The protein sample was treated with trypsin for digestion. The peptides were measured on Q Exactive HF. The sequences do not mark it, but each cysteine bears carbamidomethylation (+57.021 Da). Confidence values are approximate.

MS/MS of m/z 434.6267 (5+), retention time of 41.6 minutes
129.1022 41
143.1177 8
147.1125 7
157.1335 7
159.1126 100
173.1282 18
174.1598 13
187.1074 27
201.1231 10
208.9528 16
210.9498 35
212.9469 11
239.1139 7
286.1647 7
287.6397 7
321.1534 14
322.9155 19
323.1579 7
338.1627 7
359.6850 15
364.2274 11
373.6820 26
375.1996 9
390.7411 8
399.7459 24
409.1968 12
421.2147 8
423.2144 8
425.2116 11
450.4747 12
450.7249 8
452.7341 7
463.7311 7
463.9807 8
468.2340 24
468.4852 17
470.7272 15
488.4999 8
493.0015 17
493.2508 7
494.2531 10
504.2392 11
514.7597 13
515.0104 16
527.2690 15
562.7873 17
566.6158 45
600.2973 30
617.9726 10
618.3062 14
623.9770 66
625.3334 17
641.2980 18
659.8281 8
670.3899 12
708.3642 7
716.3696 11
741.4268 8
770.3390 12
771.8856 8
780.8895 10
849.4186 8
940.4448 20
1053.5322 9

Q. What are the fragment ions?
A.
* 623.9770 = y17³⁺
* 566.6158 = y15³⁺
* 129.1022 = y1-H2O
* 600.2973 = y16³⁺
* 940.4448 = y8
* 641.2980 = y5
* 173.1282 = a2
* 562.7873 = y10²⁺
* 470.7272 = y8²⁺
* 527.2690 = y9²⁺
* 321.1534 = y5²⁺
* 770.3390 = y6
* 716.3696 = y13²⁺
* 504.2392 = y4
* 780.8895 = y14²⁺
* 201.1231 = b2
* 1053.5322 = y9
* 375.1996 = y3
* 659.8281 = y12²⁺
* 849.4186 = y15²⁺
* 771.8856 = y14-H2O²⁺
* 421.2147 = y11³⁺
* 147.1125 = y1

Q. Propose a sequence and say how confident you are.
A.
  LSVATHELGHALGLEHENNK (prob. 0.99)

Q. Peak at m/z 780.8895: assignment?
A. The identity of the m/z 780.8895 peak is y14²⁺: the last 14 residues (ELGHALGLEHENNK), charge 2+.

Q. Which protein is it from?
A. Matrixin family metalloprotease (JH395_12475, A0AAQ1BP12, Lactiplantibacillus plantarum), residues 184 to 203; number of other genes with the same peptide: 2.

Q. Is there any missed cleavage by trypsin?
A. No site was missed.

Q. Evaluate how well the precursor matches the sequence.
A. That is an error of -0.1 ppm, since the calculated m/z is 434.6268.